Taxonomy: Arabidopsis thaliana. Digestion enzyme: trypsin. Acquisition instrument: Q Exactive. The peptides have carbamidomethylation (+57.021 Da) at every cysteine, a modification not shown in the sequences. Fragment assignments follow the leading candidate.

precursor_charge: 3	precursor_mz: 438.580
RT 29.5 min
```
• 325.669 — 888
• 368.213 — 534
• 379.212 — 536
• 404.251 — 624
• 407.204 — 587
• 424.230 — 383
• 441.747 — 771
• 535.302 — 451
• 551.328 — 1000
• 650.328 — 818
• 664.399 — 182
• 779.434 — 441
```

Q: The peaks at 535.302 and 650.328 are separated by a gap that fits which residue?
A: The residue matching the gap of 115.026 is aspartate (D), residue mass 115.027.

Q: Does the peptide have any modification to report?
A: No, none to report.

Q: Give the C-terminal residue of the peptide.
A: Lysine, written K.

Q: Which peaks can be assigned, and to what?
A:
404.25	y4
551.33	y5 +F
664.40	y6 +L
779.43	y7 +D
407.20	b3 +RSY
535.30	b4 +K
650.33	b5 +D
325.67	b5^2+
379.21	a3

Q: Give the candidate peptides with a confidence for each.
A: RSYKDLFASVK (near certain, 99%)

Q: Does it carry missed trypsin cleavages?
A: Missed cleavages: 2; C-terminal to R1 and K4.